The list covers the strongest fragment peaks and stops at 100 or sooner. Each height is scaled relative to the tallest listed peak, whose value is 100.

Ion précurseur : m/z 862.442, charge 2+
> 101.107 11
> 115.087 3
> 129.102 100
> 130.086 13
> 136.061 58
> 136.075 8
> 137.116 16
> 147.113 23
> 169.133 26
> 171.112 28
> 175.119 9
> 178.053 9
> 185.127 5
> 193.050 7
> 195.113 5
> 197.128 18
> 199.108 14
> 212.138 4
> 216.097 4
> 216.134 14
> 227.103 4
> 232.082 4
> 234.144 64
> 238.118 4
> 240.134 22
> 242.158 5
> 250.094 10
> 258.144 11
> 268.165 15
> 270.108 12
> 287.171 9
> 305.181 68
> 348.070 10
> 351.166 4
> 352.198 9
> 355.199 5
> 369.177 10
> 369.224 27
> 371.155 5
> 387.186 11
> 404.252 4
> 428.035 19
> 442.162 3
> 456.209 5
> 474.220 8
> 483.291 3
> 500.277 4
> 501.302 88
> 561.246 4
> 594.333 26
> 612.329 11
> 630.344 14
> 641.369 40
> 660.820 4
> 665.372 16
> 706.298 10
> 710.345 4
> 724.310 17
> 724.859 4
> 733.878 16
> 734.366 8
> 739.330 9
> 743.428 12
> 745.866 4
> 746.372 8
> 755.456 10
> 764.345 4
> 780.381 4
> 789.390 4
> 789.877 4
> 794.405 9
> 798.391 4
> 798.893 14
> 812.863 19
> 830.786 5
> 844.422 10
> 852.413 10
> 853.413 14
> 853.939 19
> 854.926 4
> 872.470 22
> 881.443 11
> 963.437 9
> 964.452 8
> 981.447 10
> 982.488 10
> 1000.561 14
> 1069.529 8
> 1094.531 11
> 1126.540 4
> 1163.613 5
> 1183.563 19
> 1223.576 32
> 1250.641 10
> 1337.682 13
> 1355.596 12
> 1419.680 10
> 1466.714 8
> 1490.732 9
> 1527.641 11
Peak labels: 147.113 is y1+ +K | 234.144 is y2+ +S | 305.181 is y3+ +A | 404.252 is y4+ +V | 501.302 is y5+ +P | 630.344 is y6+ +E | 743.428 is y7+ +I | 872.470 is y8+ +E | 1000.561 is y9+ +K | 1163.613 is y10+ +Y | 1250.641 is y11+ +S | 1337.682 is y12+ +S | 1466.714 is y13+ +E | 733.878 is y13++ | 798.391 is y14++ +E | 258.144 is b2+ +KE | 387.186 is b3+ +E | 474.220 is b4+ +S | 561.246 is b5+ +S | 724.310 is b6+ +Y | 852.413 is b7+ +K | 981.447 is b8+ +E | 1094.531 is b9+ +I | 1223.576 is b10+ +E | 660.820 is b11++ +P | 1419.680 is b12+ +V | 710.345 is b12++ | 1490.732 is b13+ +A | 745.866 is b13++ | 789.390 is b14++ +S | 129.102 is y1-H2O+ | 130.086 is y1-NH3+ | 216.134 is y2-H2O+ | 287.171 is y3-H2O+ | 483.291 is y5-H2O+ | 612.329 is y6-H2O+ | 724.859 is y13-H2O++ | 789.877 is y14-NH3++ | 240.134 is b2-H2O+ | 369.177 is b3-H2O+ | 456.209 is b4-H2O+ | 706.298 is b6-H2O+ | 963.437 is b8-H2O+ | 780.381 is b14-H2O++ | 101.107 is a1+ | 853.939 is precursor-NH3++ | 169.133 is internal-PV-CO | 171.112 is internal-VA | 197.128 is internal-PV | 199.108 is internal-EP-CO | 227.103 is internal-EP | 268.165 is internal-PVA | 355.199 is internal-PVAS | 136.075 is Imm-Y | 746.372 is b13++ M+1
Shortlist:
1. KEESSYKEIEPVASK, high
Monoisotopic mass: 1722.8676 Da
Share of listed intensity explained: 64%
Backbone bonds with an ion: 14 of 14
Protein match: Replication factor C subunit 1 (RFC1, P35251)
Residues: 325-339
Species: Homo sapiens
Observed mass: 1722.869 Da
Residues the ladder does not order: none

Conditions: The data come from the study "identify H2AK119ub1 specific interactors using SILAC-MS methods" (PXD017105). The sample is from Homo sapiens. The proteins had been digested by trypsin. Fragmentation: HCD; instrument: Q Exactive.